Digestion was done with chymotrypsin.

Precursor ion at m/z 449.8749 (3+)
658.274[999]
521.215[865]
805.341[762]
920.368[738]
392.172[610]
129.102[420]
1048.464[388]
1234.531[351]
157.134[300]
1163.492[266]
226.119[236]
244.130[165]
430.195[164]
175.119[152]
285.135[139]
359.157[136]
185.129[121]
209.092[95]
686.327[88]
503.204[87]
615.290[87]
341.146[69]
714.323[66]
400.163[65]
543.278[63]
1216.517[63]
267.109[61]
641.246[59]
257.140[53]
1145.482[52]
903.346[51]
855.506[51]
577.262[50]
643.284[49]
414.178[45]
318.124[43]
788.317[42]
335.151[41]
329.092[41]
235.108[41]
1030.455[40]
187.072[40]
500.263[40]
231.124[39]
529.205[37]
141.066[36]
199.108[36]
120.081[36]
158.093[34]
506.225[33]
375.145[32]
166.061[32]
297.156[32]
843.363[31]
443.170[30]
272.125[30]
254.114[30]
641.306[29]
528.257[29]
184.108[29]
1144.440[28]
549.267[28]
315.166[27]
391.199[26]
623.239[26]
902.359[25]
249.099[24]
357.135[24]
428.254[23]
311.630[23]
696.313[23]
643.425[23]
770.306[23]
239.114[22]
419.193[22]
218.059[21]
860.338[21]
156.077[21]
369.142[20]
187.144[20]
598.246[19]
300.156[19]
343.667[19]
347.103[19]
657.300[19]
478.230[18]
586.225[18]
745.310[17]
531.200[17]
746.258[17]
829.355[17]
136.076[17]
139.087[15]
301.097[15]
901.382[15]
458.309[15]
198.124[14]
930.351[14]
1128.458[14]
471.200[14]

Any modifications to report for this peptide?
Yes, specifically carbamidomethylation on C10.

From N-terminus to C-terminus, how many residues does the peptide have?
11 residues in total.

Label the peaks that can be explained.
y1 at 175.119, y2 at 335.151, y3 at 392.172, y4 at 521.215, y5 at 658.274, y6 at 805.341, y7 at 920.368, y8 at 1048.464, y9 at 1163.492, y10 at 1234.531, b2 at 185.129, b3 at 300.156, b4 at 428.254, b5 at 543.278, y1-NH3 at 158.093, y2-NH3 at 318.124, y3-NH3 at 375.145, y4-H2O at 503.204, y5-NH3 at 641.246, y6-NH3 at 788.317, y7-H2O at 902.359, y7-NH3 at 903.346, y8-H2O at 1030.455, y9-H2O at 1145.482, y10-H2O at 1216.517, a2 at 157.134, int. AD at 187.072, int. GC(cam) at 218.059, int. HE-CO at 239.114, int. DK at 244.130, int. HE-H2O at 249.099, int. FH-CO at 257.140, int. HE at 267.109, int. FH at 285.135, int. ADK at 315.166, int. EGC(cam)-H2O at 329.092, int. EGC(cam) at 347.103, int. DKD at 359.157, int. KDF at 391.199, int. DFH at 400.163, int. FHE at 414.178, int. ADKD at 430.195, int. FHEG at 471.200, int. DKDF at 506.225, int. KDFH at 528.257, int. DFHE at 529.205, imm(F) at 120.081

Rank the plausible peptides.
LADKDFHEGC(cam)R
Assignment confidence: very strong, 99%

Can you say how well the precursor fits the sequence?
The m/z calculates to 449.8752, so the error is -0.6 ppm.

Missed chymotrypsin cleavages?
Yes, 2: after L1 and F6.